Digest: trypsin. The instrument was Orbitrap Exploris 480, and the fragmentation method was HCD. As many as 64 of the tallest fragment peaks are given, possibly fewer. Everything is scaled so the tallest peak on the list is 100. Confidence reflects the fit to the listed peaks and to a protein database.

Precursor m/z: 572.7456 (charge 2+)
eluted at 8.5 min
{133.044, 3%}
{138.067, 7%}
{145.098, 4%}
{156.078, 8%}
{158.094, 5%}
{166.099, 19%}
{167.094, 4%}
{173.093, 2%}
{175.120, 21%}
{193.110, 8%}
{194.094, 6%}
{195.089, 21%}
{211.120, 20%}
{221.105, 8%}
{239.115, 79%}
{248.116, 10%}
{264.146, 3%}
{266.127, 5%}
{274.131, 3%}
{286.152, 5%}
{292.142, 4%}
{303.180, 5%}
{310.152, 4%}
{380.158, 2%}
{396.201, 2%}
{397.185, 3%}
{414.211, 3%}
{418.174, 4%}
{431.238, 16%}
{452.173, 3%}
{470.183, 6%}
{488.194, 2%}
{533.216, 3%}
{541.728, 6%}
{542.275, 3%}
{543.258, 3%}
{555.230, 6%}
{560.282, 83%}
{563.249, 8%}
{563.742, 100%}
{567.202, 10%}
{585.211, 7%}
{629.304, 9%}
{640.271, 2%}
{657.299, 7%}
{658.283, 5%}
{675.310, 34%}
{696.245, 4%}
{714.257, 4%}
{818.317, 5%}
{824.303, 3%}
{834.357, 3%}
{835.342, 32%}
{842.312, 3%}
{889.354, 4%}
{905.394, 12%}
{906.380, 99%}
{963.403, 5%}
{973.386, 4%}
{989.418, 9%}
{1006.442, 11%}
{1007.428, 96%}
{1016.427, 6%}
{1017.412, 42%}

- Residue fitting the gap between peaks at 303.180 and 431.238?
  The step is 128.058; glutamine (Q) has residue mass 128.059 and matches it.

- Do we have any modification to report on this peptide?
  Yes (carbamidomethylation on C4 and deamidation on N5).

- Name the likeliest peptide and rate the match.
  HTAC[Carbamidomethyl]N[Deamidated]EQQR (confidence 99%)

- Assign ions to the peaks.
  563.742	prec-H2O²⁺
906.380	y7
1007.428	y8
560.282	y4
239.115	b2
675.310	y5
835.342	y6
175.120	y1
211.120	a2
431.238	y3
567.202	b5-H2O
989.418	y8-H2O
221.105	b2-H2O
585.211	b5
657.299	y5-H2O
470.183	b4
303.180	y2
286.152	y2-NH3
818.317	y6-NH3
158.094	y1-NH3
658.283	y5-NH3
696.245	b6-H2O
145.098	internal-TA-CO
418.174	y6²⁺
292.142	b3-H2O
310.152	b3
889.354	y7-NH3
714.257	b6
414.211	y3-NH3
133.044	C(cam) immonium
824.303	b7-H2O
543.258	y4-NH3
452.173	b4-H2O
842.312	b7
542.275	y4-H2O
173.093	internal-TA